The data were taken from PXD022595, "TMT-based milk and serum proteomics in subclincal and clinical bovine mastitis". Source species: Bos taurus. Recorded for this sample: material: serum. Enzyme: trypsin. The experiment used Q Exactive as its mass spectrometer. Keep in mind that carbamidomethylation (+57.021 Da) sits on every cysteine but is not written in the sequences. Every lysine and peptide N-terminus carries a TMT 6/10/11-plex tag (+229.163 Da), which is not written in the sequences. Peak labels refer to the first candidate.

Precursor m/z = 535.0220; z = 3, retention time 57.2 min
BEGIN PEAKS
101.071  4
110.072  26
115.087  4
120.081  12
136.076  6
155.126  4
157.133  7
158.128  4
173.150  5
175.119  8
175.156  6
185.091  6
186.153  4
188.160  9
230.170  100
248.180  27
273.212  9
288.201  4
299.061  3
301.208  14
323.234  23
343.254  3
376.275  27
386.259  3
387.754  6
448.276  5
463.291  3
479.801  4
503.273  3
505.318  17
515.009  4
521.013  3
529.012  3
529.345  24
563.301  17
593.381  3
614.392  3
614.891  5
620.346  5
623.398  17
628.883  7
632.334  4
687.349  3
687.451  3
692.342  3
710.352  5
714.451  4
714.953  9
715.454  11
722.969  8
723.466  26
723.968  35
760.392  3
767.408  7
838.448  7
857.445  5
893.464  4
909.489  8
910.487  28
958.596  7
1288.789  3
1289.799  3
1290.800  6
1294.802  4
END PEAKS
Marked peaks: y1 (376.275); y3^2 (323.234); y4^2 (387.754); b1 (343.254); b4 (958.596); b4^2 (479.801); b6^2 (614.392); p-H2O^3 (529.012); p-NH3^3 (529.345); intact tag (230.170)
Candidate: LKEEIRK (60%)
Observed mass: 1602.044 Da